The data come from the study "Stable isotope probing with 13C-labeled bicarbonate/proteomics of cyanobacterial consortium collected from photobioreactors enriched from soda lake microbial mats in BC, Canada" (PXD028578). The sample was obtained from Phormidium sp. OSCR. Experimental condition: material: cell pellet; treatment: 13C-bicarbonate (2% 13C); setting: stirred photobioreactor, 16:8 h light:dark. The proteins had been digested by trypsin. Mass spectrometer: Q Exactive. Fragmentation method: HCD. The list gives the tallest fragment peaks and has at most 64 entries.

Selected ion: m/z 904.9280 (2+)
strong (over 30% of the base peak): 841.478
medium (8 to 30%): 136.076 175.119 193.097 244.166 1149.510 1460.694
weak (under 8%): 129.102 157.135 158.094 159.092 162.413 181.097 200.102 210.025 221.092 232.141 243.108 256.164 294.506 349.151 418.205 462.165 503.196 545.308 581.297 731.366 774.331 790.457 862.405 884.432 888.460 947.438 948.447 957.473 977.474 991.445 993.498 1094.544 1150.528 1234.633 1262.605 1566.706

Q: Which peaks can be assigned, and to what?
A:
1460.694: y13
1149.510: y10
136.076: immonium Y
193.097: a2
175.119: y1
221.092: b2
731.366: y6
1262.605: y11
349.151: b3
862.405: y7
991.445: y8
948.447: b9 M+1
947.438: b9
545.308: y4
158.094: y1-17

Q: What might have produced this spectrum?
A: {"GYQPTLGTEMGELQER": 0.99}

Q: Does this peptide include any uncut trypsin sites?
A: The peptide contains none.